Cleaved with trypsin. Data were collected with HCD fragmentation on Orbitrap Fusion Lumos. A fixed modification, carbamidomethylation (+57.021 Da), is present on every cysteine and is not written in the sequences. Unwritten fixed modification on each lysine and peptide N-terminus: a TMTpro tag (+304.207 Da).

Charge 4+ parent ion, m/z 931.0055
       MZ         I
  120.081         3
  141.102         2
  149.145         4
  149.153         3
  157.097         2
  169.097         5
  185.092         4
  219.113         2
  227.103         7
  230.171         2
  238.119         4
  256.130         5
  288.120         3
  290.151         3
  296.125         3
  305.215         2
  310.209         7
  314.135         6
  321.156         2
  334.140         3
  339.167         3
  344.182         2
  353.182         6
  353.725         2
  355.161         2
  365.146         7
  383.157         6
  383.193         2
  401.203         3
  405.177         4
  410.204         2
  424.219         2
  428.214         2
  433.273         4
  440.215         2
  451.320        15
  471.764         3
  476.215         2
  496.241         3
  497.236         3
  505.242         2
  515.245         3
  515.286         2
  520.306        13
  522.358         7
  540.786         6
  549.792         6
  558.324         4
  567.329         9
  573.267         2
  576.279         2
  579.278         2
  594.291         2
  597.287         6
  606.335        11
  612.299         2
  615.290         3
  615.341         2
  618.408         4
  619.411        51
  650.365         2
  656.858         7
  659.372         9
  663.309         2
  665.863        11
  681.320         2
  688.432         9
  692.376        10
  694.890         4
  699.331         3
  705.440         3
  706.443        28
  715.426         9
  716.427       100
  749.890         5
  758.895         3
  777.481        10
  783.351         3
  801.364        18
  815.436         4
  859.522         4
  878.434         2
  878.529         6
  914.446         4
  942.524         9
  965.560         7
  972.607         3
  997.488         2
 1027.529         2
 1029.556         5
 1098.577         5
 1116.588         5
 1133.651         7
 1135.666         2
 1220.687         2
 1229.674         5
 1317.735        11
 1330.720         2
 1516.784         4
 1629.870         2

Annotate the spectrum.
y(1) +K 451.320, y(2) +A 522.358, y(3) +P 619.411, y(3)^2+ 310.209, y(4) +S 706.443, y(4)^2+ 353.725, y(5) +A 777.481, y(6) +T 878.529, y(7) +S 965.560, y(9) +PA 1133.651, y(9)^2+ 567.329, y(10) +S 1220.687, y(11) +P 1317.735, y(11)^2+ 659.372, y(12)^2+ +A 694.890, b(2) +GA 433.273, b(3) +S 520.306, b(5) +PV 716.427, b(7) +PE 942.524, b(8) +S 1029.556, b(9) +S 1116.588, b(10) +L 1229.674, b(11) +T 1330.720, b(13) +AD 1516.784, b(14) +L 1629.870, y(4)-H2O 688.432, y(9)-H2O^2+ 558.324, y(11)-H2O^2+ 650.365, b(9)-H2O 1098.577, int(AP-CO) 141.102, int(SP-CO) 157.097, int(AP) 169.097, int(SP) 185.092, int(AF) 219.113, int(PE) 227.103, int(ASP-H2O) 238.119, int(ASP) 256.130, int(TAD) 288.120, int(AFA) 290.151, int(PES-H2O) 296.125, int(PES) 314.135, int(DAF) 334.140, int(APSP) 353.182, int(LTAD) 401.203, int(DAFA) 405.177, int(PASTA) 428.214, int(PSPAS) 440.215, int(PASTAS) 515.245, int(PVPESS) 597.287, Imm-F 120.081, tag ion 305.215

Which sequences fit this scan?
GASPVPESSLTADLLSVDAFAAPSPASTASPAK, near certain, 99%

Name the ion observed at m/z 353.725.
The peak at m/z 353.725 is the ion y(4)^2+, which here means the last 4 residues (SPAK), charge 2+.